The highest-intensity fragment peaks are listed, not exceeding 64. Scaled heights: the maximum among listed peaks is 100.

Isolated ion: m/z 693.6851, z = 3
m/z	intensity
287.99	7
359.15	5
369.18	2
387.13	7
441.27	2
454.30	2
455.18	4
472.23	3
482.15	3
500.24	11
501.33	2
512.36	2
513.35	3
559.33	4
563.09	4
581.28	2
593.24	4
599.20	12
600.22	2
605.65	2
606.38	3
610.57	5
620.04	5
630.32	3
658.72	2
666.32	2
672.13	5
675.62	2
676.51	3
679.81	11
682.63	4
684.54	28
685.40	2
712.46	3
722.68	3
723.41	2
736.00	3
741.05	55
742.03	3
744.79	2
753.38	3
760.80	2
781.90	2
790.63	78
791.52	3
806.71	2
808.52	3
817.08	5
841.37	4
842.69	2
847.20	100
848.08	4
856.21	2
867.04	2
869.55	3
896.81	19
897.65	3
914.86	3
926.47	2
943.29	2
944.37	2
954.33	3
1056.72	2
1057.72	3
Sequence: DGDVLVLENVRFYPGEEK
Confidence: 99%
Precursor mass error: +0.7 ppm
Bond coverage: 8 of 17
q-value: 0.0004
Protein match: Phosphoglycerate kinase (pgk, P40924)
Taxon: Bacillus subtilis
Precursor neutral mass: 2078.033 Da
Peak annotations:
mz,ion
559.33,y5
684.54,y11(2+)
741.05,y12(2+)
790.63,y13(2+)
847.20,y14(2+)
896.81,y15(2+)
287.99,b3
500.24,b5
599.20,b6
712.46,b7
841.37,b8
679.81,b12(2+)
482.15,b5-18
581.28,b6-18
501.33,b5+i
600.22,b6+i

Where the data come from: Species of origin: Bacillus subtilis subsp. subtilis str. 168. Experimental condition: strain: 168 trp+; material: cells; extract: Lys-C digest; method: LTQ Orbitrap Elite, CID. Fragmentation method: CID. Expect fragment mass errors of up to 0.5 m/z.